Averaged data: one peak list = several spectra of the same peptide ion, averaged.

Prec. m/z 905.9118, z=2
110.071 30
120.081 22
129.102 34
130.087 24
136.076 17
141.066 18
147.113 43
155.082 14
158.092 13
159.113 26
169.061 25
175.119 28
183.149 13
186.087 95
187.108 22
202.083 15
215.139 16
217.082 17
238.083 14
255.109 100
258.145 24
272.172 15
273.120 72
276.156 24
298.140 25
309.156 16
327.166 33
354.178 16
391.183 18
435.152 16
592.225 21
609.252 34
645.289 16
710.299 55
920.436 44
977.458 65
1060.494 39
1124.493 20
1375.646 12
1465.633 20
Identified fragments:
129.102  y1-H2O+
130.087  y1-NH3+
147.113  y1+
155.082  int(GP)
158.092  a2+
159.113  int(SV-CO)
169.061  b2-NH3+
186.087  b2+
187.108  int(SV)
202.083  int(NS)
215.139  int(LT)
217.082  int(DT)
255.109  b3-H2O+
258.145  y2-H2O+
273.120  b3+
276.156  y2+
354.178  b4-H2O+
391.183  y3+
435.152  int(TW(diox)D)
592.225  y4-NH3+
609.252  y4+
645.289  int(PLTW(diox)D)
710.299  y5+
920.436  y7+
977.458  y8+
1060.494  y9-CH4SO+
1124.493  y9+
1375.646  y12-CH4SO+
Call: ANSVDTVM(ox)GPLTW(diox)DEK
Match confidence: 0.99
Modifications: oxidation on M8 and dioxidation on W13
Theoretical neutral mass: 1809.8091 Da
Share of listed intensity explained: 78%
Backbone bonds with an ion: 10 of 15
Taxon: Escherichia coli
Residues whose order the peaks leave open: A1-N2, V4-V7, P10-L11

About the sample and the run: Organism(s): Escherichia coli. Fragmentation = HCD.